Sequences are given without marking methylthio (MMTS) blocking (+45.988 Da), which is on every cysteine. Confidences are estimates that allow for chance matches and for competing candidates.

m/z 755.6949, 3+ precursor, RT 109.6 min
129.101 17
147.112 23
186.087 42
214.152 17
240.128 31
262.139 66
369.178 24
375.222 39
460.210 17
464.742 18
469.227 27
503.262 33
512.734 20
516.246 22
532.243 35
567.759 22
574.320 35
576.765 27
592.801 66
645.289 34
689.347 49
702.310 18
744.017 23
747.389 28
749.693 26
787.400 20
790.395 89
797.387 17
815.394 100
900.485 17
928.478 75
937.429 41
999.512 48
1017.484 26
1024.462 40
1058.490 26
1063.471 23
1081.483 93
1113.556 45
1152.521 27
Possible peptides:
1. [Gln->pyro-Glu]-QKEFEGLLANAGSM[Oxidation]TDAQIDK, confident
Modified residues: cyclisation to pyroglutamate on the N-terminus and oxidation on M14 | Calculated monoisotopic mass: 2264.0631 Da | Precursor error: -0.1 ppm | Bonds covered: 17 of 20 | Protein: DUF148 domain-containing protein (HPBE_LOCUS24191, A0A183GNC2) | Location: 34-54 | Measured neutral mass: 2264.063 Da
Annotated peaks:
129.101 17 y1-18
147.112 23 y1
186.087 42 internal-AN
214.152 17 unassigned
240.128 31 unassigned
262.139 66 y2
369.178 24 b3
375.222 39 y3
460.210 17 y8-18(2+)
464.742 18 b8(2+)
469.227 27 unassigned
503.262 33 unassigned
512.734 20 y9(2+)
516.246 22 b4
532.243 35 y10-18(2+)
567.759 22 y11-18(2+)
574.320 35 y5
576.765 27 y11(2+)
592.801 66 b11(2+)
645.289 34 b5
689.347 49 y6
702.310 18 b6
744.017 23 unassigned
747.389 28 unassigned
749.693 26 prec-18(3+)
787.400 20 a7
790.395 89 y7
797.387 17 b7-18
815.394 100 b7
900.485 17 a8
928.478 75 b8
937.429 41 y8
999.512 48 b9
1017.484 26 y10-64
1024.462 40 y9
1058.490 26 unassigned
1063.471 23 y10-18
1081.483 93 y10
1113.556 45 b10
1152.521 27 y11

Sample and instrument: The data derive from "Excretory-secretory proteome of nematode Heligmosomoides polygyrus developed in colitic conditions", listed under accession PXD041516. Species sampled: Heligmosomoides polygyrus bakeri. Experimental condition: material: excretory-secretory products; time: L4 stage (6 days post infection). The protease used was trypsin. MS/MS acquired on LTQ Orbitrap Elite.